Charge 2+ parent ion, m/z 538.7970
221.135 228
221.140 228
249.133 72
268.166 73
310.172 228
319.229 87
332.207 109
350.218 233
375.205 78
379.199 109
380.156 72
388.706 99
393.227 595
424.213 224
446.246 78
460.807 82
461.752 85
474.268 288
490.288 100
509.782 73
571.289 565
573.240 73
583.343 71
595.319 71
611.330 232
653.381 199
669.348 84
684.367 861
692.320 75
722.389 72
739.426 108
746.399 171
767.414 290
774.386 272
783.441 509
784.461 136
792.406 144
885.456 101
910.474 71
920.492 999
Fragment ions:
m/z 310.172: y2
m/z 424.213: y3
m/z 571.289: y4
m/z 684.367: y5
m/z 783.441: y6
m/z 920.492: y7
m/z 393.227: b3
m/z 653.381: b5
m/z 767.414: b6
m/z 375.205: b6-H2O(2+)
m/z 350.218: internal HVI
m/z 474.268: internal VIFN
Peptide call: (cam)-VHVIFNYK (prob. 90%)
Modified residues: carbamidomethylation on the N-terminus
Theoretical neutral mass: 1075.5815 Da
Matched intensity: 61%
Cleavages seen: 6 of 7
Protein match: Calreticulin (Calr, P14211)
Precursor neutral mass: 1075.579 Da

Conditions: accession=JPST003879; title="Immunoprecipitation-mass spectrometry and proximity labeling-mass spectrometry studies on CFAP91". The sample comes from Mus musculus. The peptides come from proteins digested with trypsin.